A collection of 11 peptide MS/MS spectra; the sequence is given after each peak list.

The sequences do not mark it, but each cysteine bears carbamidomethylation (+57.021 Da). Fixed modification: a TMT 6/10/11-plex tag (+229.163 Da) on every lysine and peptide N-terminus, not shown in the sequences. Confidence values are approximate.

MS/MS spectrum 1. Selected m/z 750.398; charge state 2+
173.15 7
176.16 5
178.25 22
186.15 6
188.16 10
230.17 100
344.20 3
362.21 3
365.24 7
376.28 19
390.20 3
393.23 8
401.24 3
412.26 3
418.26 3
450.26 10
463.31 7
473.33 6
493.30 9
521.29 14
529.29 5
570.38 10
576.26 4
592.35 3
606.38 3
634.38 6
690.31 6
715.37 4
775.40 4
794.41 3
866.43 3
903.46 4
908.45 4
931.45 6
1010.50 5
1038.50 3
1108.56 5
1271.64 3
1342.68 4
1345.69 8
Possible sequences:
  YGALCNESK | near certain, 99%
Theoretical neutral mass: 1498.7856 Da | From protein: Inositol hexakisphosphate and diphosphoinositol-pentakisphosphate kinase 2 (PPIP5K2, O43314)
Fragment ions:
173.15 7 ?
176.16 5 ?
178.25 22 ?
186.15 6 ?
188.16 10 ?
230.17 100 tag ion
344.20 3 ?
362.21 3 ?
365.24 7 a1+
376.28 19 y1+
390.20 3 ?
393.23 8 b1+
401.24 3 ?
412.26 3 ?
418.26 3 ?
450.26 10 b2+
463.31 7 y2+
473.33 6 ?
493.30 9 a3+
521.29 14 b3+
529.29 5 ?
570.38 10 ?
576.26 4 ?
592.35 3 y3+
606.38 3 a4+
634.38 6 b4+
690.31 6 ?
715.37 4 ?
775.40 4 ?
794.41 3 b5+
866.43 3 y5+
903.46 4 ?
908.45 4 b6+
931.45 6 ?
1010.50 5 ?
1038.50 3 ?
1108.56 5 ?
1271.64 3 ?
1342.68 4 ?
1345.69 8 ?

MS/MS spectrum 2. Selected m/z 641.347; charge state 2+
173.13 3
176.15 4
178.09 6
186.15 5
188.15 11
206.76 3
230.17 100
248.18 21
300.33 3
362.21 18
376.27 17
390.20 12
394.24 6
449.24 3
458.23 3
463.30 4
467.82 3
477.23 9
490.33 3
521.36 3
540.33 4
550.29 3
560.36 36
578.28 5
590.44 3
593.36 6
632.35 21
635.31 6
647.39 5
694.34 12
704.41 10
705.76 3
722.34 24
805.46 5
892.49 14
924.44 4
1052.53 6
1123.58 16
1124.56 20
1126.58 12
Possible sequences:
  CSTGSPSK | near certain, 99%
Theoretical neutral mass: 1280.6800 Da | From protein: Centrosomal protein of 170 kDa (CEP170, Q5SW79)
Fragment ions:
173.13 3 ?
176.15 4 ?
178.09 6 ?
186.15 5 ?
188.15 11 ?
206.76 3 ?
230.17 100 tag ion
248.18 21 ?
300.33 3 ?
362.21 18 a1+
376.27 17 y1+
390.20 12 b1+
394.24 6 ?
449.24 3 a2+
458.23 3 ?
463.30 4 y2+
467.82 3 ?
477.23 9 b2+
490.33 3 ?
521.36 3 ?
540.33 4 ?
550.29 3 a3+
560.36 36 y3+
578.28 5 b3+
590.44 3 ?
593.36 6 ?
632.35 21 ?
635.31 6 b4+
647.39 5 y4+
694.34 12 a5+
704.41 10 y5+
705.76 3 ?
722.34 24 b5+
805.46 5 y6+
892.49 14 y7+
924.44 4 ?
1052.53 6 ?
1123.58 16 ?
1124.56 20 ?
1126.58 12 ?

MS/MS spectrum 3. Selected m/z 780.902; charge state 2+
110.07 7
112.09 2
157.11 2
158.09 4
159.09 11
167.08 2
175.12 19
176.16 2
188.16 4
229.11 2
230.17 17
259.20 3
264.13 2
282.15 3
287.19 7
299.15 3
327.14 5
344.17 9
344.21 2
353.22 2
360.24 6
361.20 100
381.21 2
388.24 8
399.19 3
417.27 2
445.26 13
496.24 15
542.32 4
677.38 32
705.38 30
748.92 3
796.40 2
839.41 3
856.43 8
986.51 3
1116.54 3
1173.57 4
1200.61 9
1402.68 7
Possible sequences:
  GTGPYPPSVDWR | near certain, 99%
Theoretical neutral mass: 1559.7935 Da | From protein: Pro-cathepsin H (CTSH, P09668)
Fragment ions:
110.07 7 ?
112.09 2 immonium R-NH3
157.11 2 y1-H2O+
158.09 4 y1-NH3+
159.09 11 immonium W
167.08 2 ?
175.12 19 y1+
176.16 2 ?
188.16 4 ?
229.11 2 ?
230.17 17 tag ion
259.20 3 a1+
264.13 2 internal PPS-H2O
282.15 3 internal PPS
287.19 7 b1+
299.15 3 ?
327.14 5 ?
344.17 9 y2-NH3+
344.21 2 ?
353.22 2 ?
360.24 6 a2+
361.20 100 y2+
381.21 2 internal PPSV
388.24 8 b2+
399.19 3 internal PSVD
417.27 2 a3+
445.26 13 b3+
496.24 15 internal PPSVD
542.32 4 b4+
677.38 32 a5+
705.38 30 b5+
748.92 3 ?
796.40 2 ?
839.41 3 y7-NH3+
856.43 8 y7+
986.51 3 b8+
1116.54 3 y9+
1173.57 4 y10+
1200.61 9 b10+
1402.68 7 ?

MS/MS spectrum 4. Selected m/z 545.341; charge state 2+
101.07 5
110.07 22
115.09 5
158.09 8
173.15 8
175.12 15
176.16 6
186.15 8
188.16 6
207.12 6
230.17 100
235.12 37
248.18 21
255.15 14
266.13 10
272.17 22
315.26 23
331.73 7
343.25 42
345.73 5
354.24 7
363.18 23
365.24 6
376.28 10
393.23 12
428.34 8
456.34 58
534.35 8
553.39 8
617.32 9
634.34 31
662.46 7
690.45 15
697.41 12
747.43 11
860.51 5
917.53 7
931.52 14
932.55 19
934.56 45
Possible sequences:
  LLPHQPR | near certain, 99%
Theoretical neutral mass: 1088.6658 Da
Fragment ions:
101.07 5 immonium Q
110.07 22 immonium H
115.09 5 ?
158.09 8 y1-NH3+
173.15 8 ?
175.12 15 y1+
176.16 6 ?
186.15 8 ?
188.16 6 ?
207.12 6 internal PH-CO
230.17 100 tag ion
235.12 37 internal PH
248.18 21 ?
255.15 14 y2-NH3+
266.13 10 internal HQ
272.17 22 y2+
315.26 23 a1+
331.73 7 ?
343.25 42 b1+
345.73 5 b4++
354.24 7 ?
363.18 23 internal PHQ
365.24 6 ?
376.28 10 ?
393.23 12 ?
428.34 8 a2+
456.34 58 b2+
534.35 8 ?
553.39 8 b3+
617.32 9 y5-NH3+
634.34 31 y5+
662.46 7 a4+
690.45 15 b4+
697.41 12 ?
747.43 11 y6+
860.51 5 ?
917.53 7 ?
931.52 14 ?
932.55 19 ?
934.56 45 ?

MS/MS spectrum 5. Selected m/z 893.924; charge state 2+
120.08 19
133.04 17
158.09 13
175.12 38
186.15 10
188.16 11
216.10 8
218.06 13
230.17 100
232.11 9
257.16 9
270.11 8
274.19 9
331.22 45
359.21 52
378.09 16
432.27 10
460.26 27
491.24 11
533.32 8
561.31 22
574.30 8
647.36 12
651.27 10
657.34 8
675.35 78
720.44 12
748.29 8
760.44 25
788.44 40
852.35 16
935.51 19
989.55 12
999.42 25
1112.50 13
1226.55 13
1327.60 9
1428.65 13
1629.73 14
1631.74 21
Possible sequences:
  ETTNIFSNCGCVR | near certain, 99%
Theoretical neutral mass: 1785.8341 Da | From protein: Ataxin-10 (ATXN10, Q9UBB4)
Fragment ions:
120.08 19 immonium F
133.04 17 immonium C(cam)
158.09 13 y1-NH3+
175.12 38 y1+
186.15 10 ?
188.16 11 ?
216.10 8 internal TN
218.06 13 internal CG
230.17 100 tag ion
232.11 9 ?
257.16 9 y2-NH3+
270.11 8 ?
274.19 9 y2+
331.22 45 a1+
359.21 52 b1+
378.09 16 internal CGC
432.27 10 a2+
460.26 27 b2+
491.24 11 y4+
533.32 8 a3+
561.31 22 b3+
574.30 8 ?
647.36 12 a4+
651.27 10 y5+
657.34 8 b4-H2O+
675.35 78 b4+
720.44 12 ?
748.29 8 y6-NH3+
760.44 25 a5+
788.44 40 b5+
852.35 16 y7+
935.51 19 b6+
989.55 12 ?
999.42 25 y8+
1112.50 13 y9+
1226.55 13 y10+
1327.60 9 y11+
1428.65 13 y12+
1629.73 14 ?
1631.74 21 ?

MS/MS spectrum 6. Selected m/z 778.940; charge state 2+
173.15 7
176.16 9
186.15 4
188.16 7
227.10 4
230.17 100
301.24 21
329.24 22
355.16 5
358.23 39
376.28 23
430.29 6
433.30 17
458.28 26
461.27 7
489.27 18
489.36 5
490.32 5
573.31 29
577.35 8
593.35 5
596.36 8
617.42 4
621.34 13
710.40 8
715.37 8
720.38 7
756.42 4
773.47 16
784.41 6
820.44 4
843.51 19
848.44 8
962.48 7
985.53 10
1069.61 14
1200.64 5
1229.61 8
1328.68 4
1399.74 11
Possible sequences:
  VEYYPVSGGK | near certain, 99%
Theoretical neutral mass: 1555.8652 Da | From protein: Collagen alpha-1(XII) chain (COL12A1, Q99715)
Fragment ions:
173.15 7 ?
176.16 9 ?
186.15 4 ?
188.16 7 ?
227.10 4 ?
230.17 100 tag ion
301.24 21 a1+
329.24 22 b1+
355.16 5 ?
358.23 39 ?
376.28 23 y1+
430.29 6 a2+
433.30 17 y2+
458.28 26 b2+
461.27 7 ?
489.27 18 ?
489.36 5 ?
490.32 5 y3+
573.31 29 ?
577.35 8 y4+
593.35 5 a3+
596.36 8 ?
617.42 4 ?
621.34 13 b3+
710.40 8 ?
715.37 8 ?
720.38 7 ?
756.42 4 a4+
773.47 16 y6+
784.41 6 b4+
820.44 4 ?
843.51 19 ?
848.44 8 ?
962.48 7 ?
985.53 10 ?
1069.61 14 ?
1200.64 5 ?
1229.61 8 ?
1328.68 4 ?
1399.74 11 ?

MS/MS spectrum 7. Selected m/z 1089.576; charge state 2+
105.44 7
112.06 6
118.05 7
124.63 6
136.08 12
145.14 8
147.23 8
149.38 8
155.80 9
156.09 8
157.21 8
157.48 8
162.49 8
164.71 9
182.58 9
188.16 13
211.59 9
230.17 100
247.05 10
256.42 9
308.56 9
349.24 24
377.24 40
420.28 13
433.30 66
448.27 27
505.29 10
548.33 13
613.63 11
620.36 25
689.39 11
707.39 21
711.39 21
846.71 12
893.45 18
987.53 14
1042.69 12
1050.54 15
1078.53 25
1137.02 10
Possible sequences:
  FATASADGQIYIYDGK | near certain, 99%
Theoretical neutral mass: 2177.1410 Da | From protein: WD repeat-containing protein 1 (WDR1, O75083)
Fragment ions:
105.44 7 ?
112.06 6 ?
118.05 7 ?
124.63 6 ?
136.08 12 immonium Y
145.14 8 ?
147.23 8 ?
149.38 8 ?
155.80 9 ?
156.09 8 ?
157.21 8 ?
157.48 8 ?
162.49 8 ?
164.71 9 ?
182.58 9 ?
188.16 13 ?
211.59 9 ?
230.17 100 tag ion
247.05 10 ?
256.42 9 ?
308.56 9 ?
349.24 24 a1+
377.24 40 b1+
420.28 13 a2+
433.30 66 y2+
448.27 27 b2+
505.29 10 ?
548.33 13 y3+
613.63 11 ?
620.36 25 b4+
689.39 11 ?
707.39 21 b5+
711.39 21 y4+
846.71 12 ?
893.45 18 b7+
987.53 14 y6+
1042.69 12 ?
1050.54 15 a9+
1078.53 25 b9+
1137.02 10 ?

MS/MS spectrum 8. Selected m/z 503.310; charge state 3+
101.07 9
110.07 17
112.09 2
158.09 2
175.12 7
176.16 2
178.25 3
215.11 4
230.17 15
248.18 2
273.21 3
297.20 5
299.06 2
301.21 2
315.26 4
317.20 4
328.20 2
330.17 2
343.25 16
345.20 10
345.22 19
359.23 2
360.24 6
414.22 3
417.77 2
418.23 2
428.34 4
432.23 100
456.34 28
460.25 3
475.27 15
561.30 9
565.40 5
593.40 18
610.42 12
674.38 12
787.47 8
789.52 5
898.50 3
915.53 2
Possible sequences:
  LIHQLLTDIGR | near certain, 99%
Theoretical neutral mass: 1506.9085 Da | From protein: Serine/threonine-protein kinase mTOR (MTOR, P42345)
Fragment ions:
101.07 9 immonium Q
110.07 17 immonium H
112.09 2 immonium R-NH3
158.09 2 y1-NH3+
175.12 7 y1+
176.16 2 ?
178.25 3 ?
215.11 4 y2-NH3+
230.17 15 tag ion
248.18 2 ?
273.21 3 ?
297.20 5 b3++
299.06 2 ?
301.21 2 ?
315.26 4 a1+
317.20 4 ?
328.20 2 y3-NH3+
330.17 2 internal LTD
343.25 16 b1+
345.20 10 ?
345.22 19 y3+
359.23 2 ?
360.24 6 ?
414.22 3 ?
417.77 2 b5++
418.23 2 ?
428.34 4 a2+
432.23 100 ?
456.34 28 b2+
460.25 3 y4+
475.27 15 ?
561.30 9 y5+
565.40 5 a3+
593.40 18 b3+
610.42 12 ?
674.38 12 y6+
787.47 8 y7+
789.52 5 ?
898.50 3 y8-NH3+
915.53 2 y8+

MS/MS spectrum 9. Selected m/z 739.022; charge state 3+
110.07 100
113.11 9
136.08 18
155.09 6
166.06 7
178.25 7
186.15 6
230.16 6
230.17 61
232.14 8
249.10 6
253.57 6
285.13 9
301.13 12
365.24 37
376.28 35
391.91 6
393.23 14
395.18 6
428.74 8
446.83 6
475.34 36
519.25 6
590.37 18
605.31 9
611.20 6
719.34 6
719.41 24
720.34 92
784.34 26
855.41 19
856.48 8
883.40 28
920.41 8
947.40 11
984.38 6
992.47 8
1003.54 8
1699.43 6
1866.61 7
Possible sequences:
  YM[Oxidation]EDYHQFHEDVK | near certain, 99%
Theoretical neutral mass: 2214.0457 Da | From protein: Periplakin (PPL, O60437)
Fragment ions:
110.07 100 immonium H
113.11 9 ?
136.08 18 immonium Y
155.09 6 ?
166.06 7 ?
178.25 7 ?
186.15 6 ?
230.16 6 ?
230.17 61 tag ion
232.14 8 ?
249.10 6 ?
253.57 6 ?
285.13 9 internal FH
301.13 12 internal YH
365.24 37 a1+
376.28 35 y1+
391.91 6 ?
393.23 14 b1+
395.18 6 ?
428.74 8 y5++
446.83 6 ?
475.34 36 y2+
519.25 6 ?
590.37 18 y3+
605.31 9 b3-CH4SO+
611.20 6 ?
719.34 6 ?
719.41 24 y4+
720.34 92 b4-CH4SO+
784.34 26 b4+
855.41 19 ?
856.48 8 y5+
883.40 28 b5-CH4SO+
920.41 8 ?
947.40 11 b5+
984.38 6 ?
992.47 8 ?
1003.54 8 y6+
1699.43 6 ?
1866.61 7 ?

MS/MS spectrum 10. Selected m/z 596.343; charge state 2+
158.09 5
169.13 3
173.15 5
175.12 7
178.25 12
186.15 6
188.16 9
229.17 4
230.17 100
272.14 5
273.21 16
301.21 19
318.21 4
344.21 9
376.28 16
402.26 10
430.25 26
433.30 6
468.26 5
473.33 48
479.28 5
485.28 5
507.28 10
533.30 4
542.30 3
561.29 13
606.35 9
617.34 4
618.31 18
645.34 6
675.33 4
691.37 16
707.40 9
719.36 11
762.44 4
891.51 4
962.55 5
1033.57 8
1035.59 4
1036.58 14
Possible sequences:
  AEMGTPK | near certain, 99%
Theoretical neutral mass: 1190.6735 Da | From protein: Exosome complex component RRP42 (EXOSC7, Q15024)
Fragment ions:
158.09 5 ?
169.13 3 ?
173.15 5 ?
175.12 7 ?
178.25 12 ?
186.15 6 ?
188.16 9 ?
229.17 4 ?
230.17 100 tag ion
272.14 5 ?
273.21 16 a1+
301.21 19 b1+
318.21 4 ?
344.21 9 ?
376.28 16 y1+
402.26 10 a2+
430.25 26 b2+
433.30 6 ?
468.26 5 ?
473.33 48 y2+
479.28 5 ?
485.28 5 ?
507.28 10 ?
533.30 4 a3+
542.30 3 ?
561.29 13 b3+
606.35 9 ?
617.34 4 ?
618.31 18 b4+
645.34 6 ?
675.33 4 ?
691.37 16 a5+
707.40 9 ?
719.36 11 b5+
762.44 4 y5+
891.51 4 ?
962.55 5 ?
1033.57 8 ?
1035.59 4 ?
1036.58 14 ?

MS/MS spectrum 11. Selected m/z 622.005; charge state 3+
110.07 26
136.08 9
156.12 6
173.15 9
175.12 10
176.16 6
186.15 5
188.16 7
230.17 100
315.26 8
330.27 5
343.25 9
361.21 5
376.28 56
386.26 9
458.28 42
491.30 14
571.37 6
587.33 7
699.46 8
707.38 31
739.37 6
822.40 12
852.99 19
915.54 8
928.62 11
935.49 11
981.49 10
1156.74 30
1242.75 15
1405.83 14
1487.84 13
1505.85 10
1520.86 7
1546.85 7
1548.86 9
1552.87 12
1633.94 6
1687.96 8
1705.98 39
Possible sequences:
  MYQSLEHELQK | very likely, 90%
Theoretical neutral mass: 1862.9966 Da | From protein: Nesprin-1 (SYNE1, Q8NF91)
Fragment ions:
110.07 26 immonium H
136.08 9 immonium Y
156.12 6 ?
173.15 9 ?
175.12 10 ?
176.16 6 ?
186.15 5 ?
188.16 7 ?
230.17 100 tag ion
315.26 8 ?
330.27 5 ?
343.25 9 ?
361.21 5 b1+
376.28 56 y1+
386.26 9 ?
458.28 42 ?
491.30 14 ?
571.37 6 ?
587.33 7 ?
699.46 8 ?
707.38 31 ?
739.37 6 b4+
822.40 12 ?
852.99 19 ?
915.54 8 ?
928.62 11 ?
935.49 11 ?
981.49 10 b6+
1156.74 30 ?
1242.75 15 ?
1405.83 14 ?
1487.84 13 ?
1505.85 10 ?
1520.86 7 ?
1546.85 7 ?
1548.86 9 ?
1552.87 12 ?
1633.94 6 ?
1687.96 8 ?
1705.98 39 ?

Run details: Organism of origin: Homo sapiens. Proteolysis: trypsin. Source instrument: Q Exactive.